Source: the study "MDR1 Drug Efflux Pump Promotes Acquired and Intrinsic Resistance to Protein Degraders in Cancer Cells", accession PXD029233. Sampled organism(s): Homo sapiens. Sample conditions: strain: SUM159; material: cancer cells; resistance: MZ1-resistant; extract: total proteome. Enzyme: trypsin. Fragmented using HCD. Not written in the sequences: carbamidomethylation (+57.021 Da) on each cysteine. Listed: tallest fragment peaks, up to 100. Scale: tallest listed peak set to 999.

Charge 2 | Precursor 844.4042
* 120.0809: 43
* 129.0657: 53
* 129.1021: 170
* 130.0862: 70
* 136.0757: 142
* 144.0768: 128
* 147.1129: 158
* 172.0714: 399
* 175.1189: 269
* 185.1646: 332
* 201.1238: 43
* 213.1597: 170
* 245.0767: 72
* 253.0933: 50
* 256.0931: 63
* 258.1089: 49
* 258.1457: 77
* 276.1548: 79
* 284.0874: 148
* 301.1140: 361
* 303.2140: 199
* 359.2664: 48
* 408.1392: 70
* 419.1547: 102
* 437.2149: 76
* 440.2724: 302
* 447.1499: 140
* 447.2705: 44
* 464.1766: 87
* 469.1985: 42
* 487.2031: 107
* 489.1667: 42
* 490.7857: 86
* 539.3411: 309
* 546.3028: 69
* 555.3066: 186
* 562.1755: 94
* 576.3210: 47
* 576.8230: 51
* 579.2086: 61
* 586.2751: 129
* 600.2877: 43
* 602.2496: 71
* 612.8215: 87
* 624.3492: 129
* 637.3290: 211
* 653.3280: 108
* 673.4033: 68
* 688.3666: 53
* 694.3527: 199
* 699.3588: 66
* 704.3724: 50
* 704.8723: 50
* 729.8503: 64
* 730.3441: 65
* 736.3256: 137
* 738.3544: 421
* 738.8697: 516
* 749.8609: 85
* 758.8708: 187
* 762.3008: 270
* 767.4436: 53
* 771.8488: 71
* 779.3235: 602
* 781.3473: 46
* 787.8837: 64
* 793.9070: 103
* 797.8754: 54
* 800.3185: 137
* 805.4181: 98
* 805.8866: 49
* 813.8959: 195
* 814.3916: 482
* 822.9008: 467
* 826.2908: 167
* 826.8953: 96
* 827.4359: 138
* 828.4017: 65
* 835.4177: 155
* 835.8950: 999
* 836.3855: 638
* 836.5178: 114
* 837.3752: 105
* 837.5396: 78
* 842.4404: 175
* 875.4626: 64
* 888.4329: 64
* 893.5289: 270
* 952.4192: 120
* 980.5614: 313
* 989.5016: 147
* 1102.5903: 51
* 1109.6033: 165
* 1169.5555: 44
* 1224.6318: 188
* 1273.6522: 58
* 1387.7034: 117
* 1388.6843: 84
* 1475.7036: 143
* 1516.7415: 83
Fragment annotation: y1-H2O = 129.1021, y1-NH3 = 130.0862, Y immonium = 136.0757, a1 = 144.0768, y1 = 147.1129, b1 = 172.0714, b2-NH3 = 284.0874, b2 = 301.1140, y2 = 303.2140, int. EYD = 408.1392, y3 = 440.2724, b3-NH3 = 447.1499, y8(2+) = 447.2705, b3 = 464.1766, y9(2+) = 490.7857, y4 = 539.3411, y10-H2O(2+) = 546.3028, y10(2+) = 555.3066, b4-NH3 = 562.1755, b4 = 579.2086, y11(2+) = 612.8215, y12(2+) = 694.3527, y13-H2O(2+) = 749.8609, y13(2+) = 758.8708, precursor-NH3(2+) = 835.8950, y7 = 836.5178, y8 = 893.5289, y9 = 980.5614, y10 = 1109.6033, y11 = 1224.6318, y12 = 1387.7034, y13 = 1516.7415
Candidate sequences:
1. [Carbamyl]-QEYDESGPSIVHRK [medium]
Precursor neutral mass: 1686.794 Da